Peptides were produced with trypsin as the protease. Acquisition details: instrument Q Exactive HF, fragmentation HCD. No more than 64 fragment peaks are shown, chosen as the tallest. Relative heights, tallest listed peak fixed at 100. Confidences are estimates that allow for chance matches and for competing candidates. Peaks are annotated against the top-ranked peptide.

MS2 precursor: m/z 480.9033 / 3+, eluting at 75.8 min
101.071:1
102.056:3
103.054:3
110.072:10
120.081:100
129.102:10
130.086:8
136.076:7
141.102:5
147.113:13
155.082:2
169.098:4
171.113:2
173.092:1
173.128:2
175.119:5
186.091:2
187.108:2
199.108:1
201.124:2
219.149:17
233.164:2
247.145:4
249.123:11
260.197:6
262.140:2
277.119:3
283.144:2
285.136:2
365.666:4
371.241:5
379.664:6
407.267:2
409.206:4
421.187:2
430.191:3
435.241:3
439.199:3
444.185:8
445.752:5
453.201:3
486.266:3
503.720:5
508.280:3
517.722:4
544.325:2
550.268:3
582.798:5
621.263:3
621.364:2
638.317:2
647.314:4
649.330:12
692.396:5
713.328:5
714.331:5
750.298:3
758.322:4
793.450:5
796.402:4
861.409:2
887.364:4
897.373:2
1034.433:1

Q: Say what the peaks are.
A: {"147.113": "y1+ +K", "260.197": "y2+ +L", "407.267": "y3+ +F", "544.325": "y4+ +H", "582.798": "y9++", "647.314": "y10++ +E", "277.119": "b2+ +FE", "897.373": "b7+", "1034.433": "b8+ +H", "517.722": "b8++", "129.102": "y1-H2O+", "130.086": "y1-NH3+", "638.317": "y10-H2O++", "249.123": "a2+", "285.136": "internal HF", "102.056": "immonium E", "110.072": "immonium H", "120.081": "immonium F", "136.076": "immonium Y"}

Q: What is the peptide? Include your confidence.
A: FEADRYDHFLK (prob. 99%)
Probable co-eluting peptide: APTAIVFDK/2 at m/z 481.27, with b2+ 169.098, y2+ 262.140, y3+ 409.206, y4+ 508.280, y5+ 621.364, y6+ 692.396, y7+ 793.450